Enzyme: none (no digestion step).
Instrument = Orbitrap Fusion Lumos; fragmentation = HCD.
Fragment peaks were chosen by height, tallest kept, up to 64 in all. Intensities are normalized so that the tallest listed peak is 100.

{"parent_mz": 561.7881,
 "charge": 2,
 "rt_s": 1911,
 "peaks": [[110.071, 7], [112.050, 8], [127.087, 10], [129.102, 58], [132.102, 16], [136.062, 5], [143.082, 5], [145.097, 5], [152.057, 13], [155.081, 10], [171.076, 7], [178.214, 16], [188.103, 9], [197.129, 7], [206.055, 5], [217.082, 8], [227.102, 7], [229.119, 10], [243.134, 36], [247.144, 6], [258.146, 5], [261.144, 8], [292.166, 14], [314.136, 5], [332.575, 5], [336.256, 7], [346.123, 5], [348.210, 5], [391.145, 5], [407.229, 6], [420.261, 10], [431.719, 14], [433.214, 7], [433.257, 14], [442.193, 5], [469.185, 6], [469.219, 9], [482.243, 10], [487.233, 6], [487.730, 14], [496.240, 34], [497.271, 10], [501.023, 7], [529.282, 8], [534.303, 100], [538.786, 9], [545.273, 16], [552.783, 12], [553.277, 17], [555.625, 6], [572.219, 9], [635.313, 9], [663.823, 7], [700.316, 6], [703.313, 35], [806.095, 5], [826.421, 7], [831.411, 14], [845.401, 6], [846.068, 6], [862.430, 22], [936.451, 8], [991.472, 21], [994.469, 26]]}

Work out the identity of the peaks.
132.102  y1
261.144  y2
703.313  y6
831.411  y7
994.469  y8
292.166  b2
420.261  b3
862.430  b7
431.719  b7^2
991.472  b8
496.240  b8^2
243.134  y2-H2O
845.401  b7-NH3
487.233  b8-H2O^2
487.730  b8-NH3^2
552.783  prec-H2O^2
553.277  prec-NH3^2
314.136  int. PES
346.123  int. ESE
572.219  int. PESEE

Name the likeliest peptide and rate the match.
{"KYKPESEEL": "near certain"}

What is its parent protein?
Protein disulfide-isomerase (P4HB, P07237), residues 326 to 334.

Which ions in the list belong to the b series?
b2, b3, b7 and b8.

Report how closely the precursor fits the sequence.
The calculated m/z is 561.7875, so the error is +1.1 ppm.